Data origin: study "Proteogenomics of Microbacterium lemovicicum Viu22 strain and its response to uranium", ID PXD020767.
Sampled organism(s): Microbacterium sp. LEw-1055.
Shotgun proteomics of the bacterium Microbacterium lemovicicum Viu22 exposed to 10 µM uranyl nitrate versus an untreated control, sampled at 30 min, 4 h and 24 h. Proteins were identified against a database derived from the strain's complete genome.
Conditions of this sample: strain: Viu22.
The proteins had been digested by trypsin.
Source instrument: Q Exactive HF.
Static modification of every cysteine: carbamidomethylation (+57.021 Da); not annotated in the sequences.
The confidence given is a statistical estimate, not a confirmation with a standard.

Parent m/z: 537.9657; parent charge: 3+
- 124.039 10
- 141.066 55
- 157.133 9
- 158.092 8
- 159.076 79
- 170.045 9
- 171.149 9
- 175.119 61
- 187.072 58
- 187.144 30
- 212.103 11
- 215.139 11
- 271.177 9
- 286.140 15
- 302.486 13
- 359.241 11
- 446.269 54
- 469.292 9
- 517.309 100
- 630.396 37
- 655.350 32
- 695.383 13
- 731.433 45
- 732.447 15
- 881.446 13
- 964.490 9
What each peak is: 158.092 is y1-NH3; 159.076 is a2; 175.119 is y1; 187.072 is b2; 187.144 is internal TI-CO; 212.103 is internal NP; 215.139 is internal TI; 271.177 is y2-NH3; 286.140 is b3; 359.241 is y3; 446.269 is y4; 469.292 is internal VVRN; 517.309 is y5; 630.396 is y6; 655.350 is b6; 731.433 is y7; 881.446 is b8; 964.490 is b9-H2O
Interpretation: GEVVRNPETIASAIR
Estimated probability: 99%
Theoretical neutral mass: 1610.8740 Da | Mass error: +0.8 ppm | Intensity explained: 82% | Cleavages seen: 9 of 14 | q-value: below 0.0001